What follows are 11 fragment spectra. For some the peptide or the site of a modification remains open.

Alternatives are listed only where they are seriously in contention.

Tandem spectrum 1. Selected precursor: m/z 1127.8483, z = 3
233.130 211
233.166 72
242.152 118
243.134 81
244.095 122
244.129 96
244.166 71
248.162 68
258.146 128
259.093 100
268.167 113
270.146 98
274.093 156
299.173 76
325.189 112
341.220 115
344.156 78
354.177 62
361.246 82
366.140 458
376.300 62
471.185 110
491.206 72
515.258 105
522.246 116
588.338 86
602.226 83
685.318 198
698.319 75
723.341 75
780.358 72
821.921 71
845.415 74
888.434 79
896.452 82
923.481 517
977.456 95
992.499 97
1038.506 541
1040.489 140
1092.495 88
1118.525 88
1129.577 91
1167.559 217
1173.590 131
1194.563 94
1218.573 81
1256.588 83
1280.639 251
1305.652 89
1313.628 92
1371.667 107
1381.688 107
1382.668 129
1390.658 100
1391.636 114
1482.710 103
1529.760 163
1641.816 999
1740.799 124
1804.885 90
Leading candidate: SGDPNMGNSPVPTHWYPYTLEN[Deamidated]GNYLDITK 0.90
Peak assignments:
y2: 248.162
y3: 361.246
y8: 923.481
y9: 1038.506
y10: 1167.559
y11: 1280.639
y12: 1381.688
y14: 1641.816
y15: 1804.885
y24 2+: 1390.658
b5: 471.185
b6: 602.226
internal-PTHW: 522.246

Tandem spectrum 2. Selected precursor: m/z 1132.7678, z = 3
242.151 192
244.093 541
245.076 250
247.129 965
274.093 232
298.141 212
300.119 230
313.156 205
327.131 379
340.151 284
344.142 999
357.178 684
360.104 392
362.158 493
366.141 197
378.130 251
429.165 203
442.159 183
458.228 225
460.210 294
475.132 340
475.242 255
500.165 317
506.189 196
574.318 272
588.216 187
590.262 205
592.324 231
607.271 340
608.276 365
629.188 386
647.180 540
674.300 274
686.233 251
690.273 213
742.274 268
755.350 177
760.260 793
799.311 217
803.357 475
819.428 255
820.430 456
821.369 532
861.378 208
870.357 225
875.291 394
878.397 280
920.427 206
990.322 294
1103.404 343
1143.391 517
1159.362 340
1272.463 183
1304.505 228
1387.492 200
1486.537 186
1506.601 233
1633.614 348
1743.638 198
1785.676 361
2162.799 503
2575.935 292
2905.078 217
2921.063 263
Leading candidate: no reliable match

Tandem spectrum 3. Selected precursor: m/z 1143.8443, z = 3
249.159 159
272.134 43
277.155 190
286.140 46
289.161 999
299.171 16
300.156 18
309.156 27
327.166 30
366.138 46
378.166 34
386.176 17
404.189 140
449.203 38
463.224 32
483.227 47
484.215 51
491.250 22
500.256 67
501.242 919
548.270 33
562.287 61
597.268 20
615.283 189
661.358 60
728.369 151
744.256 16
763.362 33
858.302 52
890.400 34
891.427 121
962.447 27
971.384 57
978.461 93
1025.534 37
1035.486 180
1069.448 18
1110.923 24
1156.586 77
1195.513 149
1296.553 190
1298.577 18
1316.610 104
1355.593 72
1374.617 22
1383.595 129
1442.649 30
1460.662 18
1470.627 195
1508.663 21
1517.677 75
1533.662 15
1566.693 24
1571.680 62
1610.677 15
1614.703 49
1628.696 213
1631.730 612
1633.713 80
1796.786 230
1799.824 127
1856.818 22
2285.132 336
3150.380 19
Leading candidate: IYVDAVINHMC[Carbamidomethyl]GSGNPAGTSSTC[Carbamidomethyl]GSYLNPN[Deamidated]NR at M+2 0.90
Peak assignments:
y2: 289.161
y3: 404.189
y4: 501.242
y5: 615.283
y6: 728.369
y7: 891.427
y8: 978.461
y9: 1035.486
y10: 1195.513
y11: 1296.553
y12: 1383.595
y13: 1470.627
y14: 1571.680
y15: 1628.696
y17: 1796.786
b2: 277.155
b4: 491.250
b5: 562.287
b6: 661.358
b9: 1025.534
b10: 1156.586
b11: 1316.610
b13: 1460.662
b14: 1517.677
b15: 1631.730
b17: 1799.824
y2-NH3: 272.134
y3-H2O: 386.176
y4-NH3: 484.215
y15-H2O: 1610.677
b13-H2O: 1442.649
b15-NH3: 1614.703
a2: 249.159
internal-VDA: 286.140
internal-PAGT: 327.166
internal-YVD: 378.166
internal-YVDA: 449.203

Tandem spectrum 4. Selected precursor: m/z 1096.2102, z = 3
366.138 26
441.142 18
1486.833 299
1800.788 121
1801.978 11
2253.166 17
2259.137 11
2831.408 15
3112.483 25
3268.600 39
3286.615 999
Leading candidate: IPEDEIWQPEPESLDVPARPITSTFLER plus a sodium ion in place of a proton (+21.982 Da), site not determined 0.40
Peak assignments:
y13: 1486.833
y16: 1801.978
b15: 1800.788
b27: 3112.483
y20-NH3: 2259.137
precursor: 3286.615

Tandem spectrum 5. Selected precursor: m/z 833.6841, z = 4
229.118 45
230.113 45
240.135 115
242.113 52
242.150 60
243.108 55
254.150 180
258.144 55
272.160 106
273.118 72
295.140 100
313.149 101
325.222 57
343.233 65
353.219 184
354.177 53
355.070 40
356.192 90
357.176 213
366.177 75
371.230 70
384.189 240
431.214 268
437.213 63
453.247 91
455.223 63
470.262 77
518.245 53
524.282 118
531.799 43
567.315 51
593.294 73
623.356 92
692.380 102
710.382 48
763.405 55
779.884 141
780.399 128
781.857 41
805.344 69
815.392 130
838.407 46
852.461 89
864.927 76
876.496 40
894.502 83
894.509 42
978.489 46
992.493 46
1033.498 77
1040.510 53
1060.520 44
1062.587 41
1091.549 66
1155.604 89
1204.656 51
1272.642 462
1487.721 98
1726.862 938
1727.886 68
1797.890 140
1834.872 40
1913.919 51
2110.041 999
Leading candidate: LASVPAGGAVAVSAAPGSAAPAAGSAPAAAEEKK[Carbamidomethyl]DEK 0.10; or LASVPAGGAVAVSAAPGSAAPAAGSAPAAAEEK[Carbamidomethyl]KDEK 0.10; or LASVPAGGAVAVSAAPGSAAPAAGSAPAAAEEKKD[Carbamidomethyl]EK 0.05
Peak assignments (best match):
y8: 1033.498
y11: 1272.642
y14: 1487.721
y15 2+: 779.884
y16 2+: 815.392
y17: 1726.862
y18: 1797.890
y20 2+: 978.489
y22: 2110.041
y25 3+: 780.399
b3: 272.160
b4: 371.230
b11: 894.502
y2-H2O: 258.144
b3-H2O: 254.150
b4-H2O: 353.219
b11-H2O: 876.496
b13-H2O: 1062.587
b15-H2O: 1204.656
a4: 343.233
internal-SAA: 230.113
internal-AAP: 240.135
internal-PGS: 242.113
internal-AVA: 242.150
internal-APGS: 313.149
internal-PAGGA: 354.177
internal-PGSAA: 384.189
internal-PAGGAV: 453.247
internal-PAAGSA: 455.223

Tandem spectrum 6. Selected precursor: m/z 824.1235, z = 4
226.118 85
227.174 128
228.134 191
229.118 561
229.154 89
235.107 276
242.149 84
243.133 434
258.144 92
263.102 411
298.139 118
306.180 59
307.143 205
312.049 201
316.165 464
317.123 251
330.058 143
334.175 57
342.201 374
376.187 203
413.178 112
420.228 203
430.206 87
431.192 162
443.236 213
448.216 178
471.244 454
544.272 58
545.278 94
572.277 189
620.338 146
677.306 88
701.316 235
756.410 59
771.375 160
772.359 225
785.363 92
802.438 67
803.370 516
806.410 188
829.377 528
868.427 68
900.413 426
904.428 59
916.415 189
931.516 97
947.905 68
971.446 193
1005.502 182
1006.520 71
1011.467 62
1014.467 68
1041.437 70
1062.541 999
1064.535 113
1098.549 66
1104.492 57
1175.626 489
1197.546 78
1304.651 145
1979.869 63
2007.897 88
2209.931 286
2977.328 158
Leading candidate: DSLGDFIEHYAQLGPSSPEQLAAGAEEGGGPR + a potassium ion in place of a proton (+37.956 Da) (site open) 0.40
Peak assignments:
y5: 443.236
y6: 572.277
y7: 701.316
y8: 772.359
y9: 829.377
y10: 900.413
y11: 971.446
b9: 1014.467
b19 2+: 1041.437
b20: 2209.931
b22 2+: 1197.546
b3-H2O: 298.139
internal-SLG: 258.144
internal-DFI: 376.187

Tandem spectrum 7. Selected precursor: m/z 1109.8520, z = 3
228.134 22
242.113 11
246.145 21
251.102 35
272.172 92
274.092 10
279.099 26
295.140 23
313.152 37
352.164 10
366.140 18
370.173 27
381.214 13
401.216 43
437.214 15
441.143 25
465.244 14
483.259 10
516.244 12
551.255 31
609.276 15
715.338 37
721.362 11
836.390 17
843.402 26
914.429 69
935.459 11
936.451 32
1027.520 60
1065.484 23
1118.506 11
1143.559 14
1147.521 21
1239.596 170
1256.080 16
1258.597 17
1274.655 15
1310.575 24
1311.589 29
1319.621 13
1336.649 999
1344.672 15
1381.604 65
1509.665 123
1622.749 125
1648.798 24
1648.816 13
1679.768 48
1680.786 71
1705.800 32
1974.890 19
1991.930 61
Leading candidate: DYLGDFIEH[Carbamidomethyl]YAQLGPSQPPDLAQAQDEPR 0.40; or DYLGD[Carbamidomethyl]FIEHYAQLGPSQPPDLAQAQDEPR 0.20; or DYLGDFIE[Carbamidomethyl]HYAQLGPSQPPDLAQAQDEPR 0.10
Peak assignments (best match):
y2: 272.172
y3: 401.216
y4: 516.244
y6: 715.338
y7: 843.402
y8: 914.429
y9: 1027.520
y11: 1239.596
y12: 1336.649
y15: 1648.798
y16: 1705.800
b2: 279.099
b9: 1147.521
b10: 1310.575
b11: 1381.604
b12: 1509.665
b13: 1622.749
b14: 1679.768
b17: 1991.930
y12-NH3: 1319.621
b17-NH3: 1974.890
a2: 251.102
internal-GPS: 242.113
internal-PSQ-H2O: 295.140
internal-PSQ: 313.152
internal-GPSQ: 370.173
internal-IEH[Carbamidomethyl]: 437.214
b10 M+1: 1311.589

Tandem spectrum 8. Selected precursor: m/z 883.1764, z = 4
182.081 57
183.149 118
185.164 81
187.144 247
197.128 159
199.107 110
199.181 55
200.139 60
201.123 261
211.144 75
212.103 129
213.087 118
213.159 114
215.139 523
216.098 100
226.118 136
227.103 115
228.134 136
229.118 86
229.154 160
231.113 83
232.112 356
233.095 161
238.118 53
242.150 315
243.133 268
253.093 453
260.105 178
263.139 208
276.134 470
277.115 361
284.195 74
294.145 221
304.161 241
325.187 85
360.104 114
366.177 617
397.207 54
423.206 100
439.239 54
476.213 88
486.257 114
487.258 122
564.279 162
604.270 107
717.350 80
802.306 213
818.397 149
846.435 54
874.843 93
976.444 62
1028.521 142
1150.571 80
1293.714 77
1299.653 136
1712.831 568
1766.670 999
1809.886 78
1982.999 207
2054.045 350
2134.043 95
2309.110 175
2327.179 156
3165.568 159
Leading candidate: C[Carbamidomethyl]VLEVISDSLSKPSPM[Carbamidomethyl]PVSPEC[Carbamidomethyl]LETLQGDER 0.15; or C[Carbamidomethyl]VLEVISDSLSK[Carbamidomethyl]PSPMPVSPEC[Carbamidomethyl]LETLQGDER 0.10; or C[Carbamidomethyl]VLEVISD[Carbamidomethyl]SLSKPSPMPVSPEC[Carbamidomethyl]LETLQGDER 0.05
Peak assignments (best match):
y2: 304.161
y4: 476.213
y5: 604.270
y6: 717.350
y7: 818.397
b2: 260.105
a2: 232.112

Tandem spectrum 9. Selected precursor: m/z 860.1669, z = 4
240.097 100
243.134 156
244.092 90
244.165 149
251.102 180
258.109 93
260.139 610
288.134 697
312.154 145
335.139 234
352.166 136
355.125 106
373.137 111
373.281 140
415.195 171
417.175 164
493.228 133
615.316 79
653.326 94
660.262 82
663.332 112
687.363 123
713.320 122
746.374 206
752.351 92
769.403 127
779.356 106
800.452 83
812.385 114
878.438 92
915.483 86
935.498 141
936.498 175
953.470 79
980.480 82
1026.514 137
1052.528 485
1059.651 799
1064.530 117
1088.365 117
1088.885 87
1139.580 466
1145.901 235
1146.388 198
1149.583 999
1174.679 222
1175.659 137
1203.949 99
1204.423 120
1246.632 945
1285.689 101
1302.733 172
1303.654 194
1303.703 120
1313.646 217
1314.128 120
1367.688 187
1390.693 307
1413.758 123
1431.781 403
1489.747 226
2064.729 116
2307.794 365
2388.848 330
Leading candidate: SYIEGYVPSQADVAVFEAVSGPPPADLC[Carbamidomethyl]HALR, carrying a sodium ion in place of a proton (+21.982 Da) at an undetermined site 0.40
Peak assignments:
y6: 769.403
y9: 1052.528
y10: 1149.583
y11: 1246.632
y12: 1303.654
y13: 1390.693
y14: 1489.747
y18 3+: 653.326
y20 2+: 1064.530
y25 2+: 1313.646
b2: 251.102
b4: 493.228
b6: 713.320
b7: 812.385
y11-NH3 2+: 615.316

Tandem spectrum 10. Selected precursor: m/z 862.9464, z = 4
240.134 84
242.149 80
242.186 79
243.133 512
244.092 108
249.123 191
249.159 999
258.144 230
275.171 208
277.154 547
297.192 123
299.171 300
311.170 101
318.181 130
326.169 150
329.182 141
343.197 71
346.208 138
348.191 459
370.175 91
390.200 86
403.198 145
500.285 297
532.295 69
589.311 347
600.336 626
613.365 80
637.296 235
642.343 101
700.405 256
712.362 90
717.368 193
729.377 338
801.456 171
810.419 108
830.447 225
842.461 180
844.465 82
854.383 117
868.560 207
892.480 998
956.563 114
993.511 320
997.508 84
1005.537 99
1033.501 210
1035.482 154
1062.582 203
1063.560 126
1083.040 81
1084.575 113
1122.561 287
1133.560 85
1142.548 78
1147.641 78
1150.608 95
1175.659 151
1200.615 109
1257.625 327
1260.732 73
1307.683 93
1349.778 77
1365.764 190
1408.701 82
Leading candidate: YIAIASTTVETAEPEKEVEPALELLEPIDQK, carrying a sodium ion in place of a proton (+21.982 Da) at an undetermined site 0.40
Peak assignments:
y2: 275.171
y3: 390.200
y5: 600.336
y6: 729.377
y7: 842.461
y9: 1084.575
y12: 1365.764
y21 2+: 1200.615
b2: 277.154
b3: 348.191
b11: 1150.608
y2-NH3: 258.144
b19-H2O 2+: 1033.501
a2: 249.159
internal-VEP: 326.169
internal-AIAS: 343.197

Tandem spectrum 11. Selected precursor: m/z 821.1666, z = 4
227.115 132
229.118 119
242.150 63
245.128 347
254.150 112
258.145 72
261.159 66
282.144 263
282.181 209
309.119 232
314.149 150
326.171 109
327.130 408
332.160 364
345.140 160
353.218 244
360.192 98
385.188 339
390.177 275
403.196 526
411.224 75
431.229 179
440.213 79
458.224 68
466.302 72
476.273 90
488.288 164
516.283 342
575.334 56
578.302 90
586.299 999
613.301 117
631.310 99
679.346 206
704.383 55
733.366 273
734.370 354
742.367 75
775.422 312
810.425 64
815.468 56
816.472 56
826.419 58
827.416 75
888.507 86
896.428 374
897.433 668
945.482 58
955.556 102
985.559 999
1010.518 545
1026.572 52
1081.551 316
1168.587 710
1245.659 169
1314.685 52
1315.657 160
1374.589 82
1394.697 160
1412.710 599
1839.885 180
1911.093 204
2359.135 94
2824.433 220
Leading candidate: ESQLPALAIYESVDDKWDTLPIAEVTVEK plus a sodium ion in place of a proton (+21.982 Da), site not determined 0.40
Peak assignments:
y4: 476.273
y5: 575.334
y6: 704.383
y7: 775.422
y8: 888.507
y9: 985.559
y20: 2359.135
y25: 2824.433
y25 2+: 1412.710
b3: 345.140
b4: 458.224
b8: 810.425
y2-H2O: 258.145
b3-H2O: 327.130
b4-H2O: 440.213
b25-H2O 2+: 1394.697
internal-LPA: 282.181
internal-PALA: 353.218
internal-PIAE: 411.224
internal-PALAI: 466.302

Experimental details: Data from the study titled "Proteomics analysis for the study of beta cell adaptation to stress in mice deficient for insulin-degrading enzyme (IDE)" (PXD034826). Material from Mus musculus was analysed. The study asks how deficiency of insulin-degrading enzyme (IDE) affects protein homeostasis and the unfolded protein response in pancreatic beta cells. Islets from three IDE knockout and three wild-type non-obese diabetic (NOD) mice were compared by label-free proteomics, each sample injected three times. Digest: trypsin. Source instrument: timsTOF. Peaks come from MaxQuant's processed lists, in which most multiply charged fragments are given as 1+.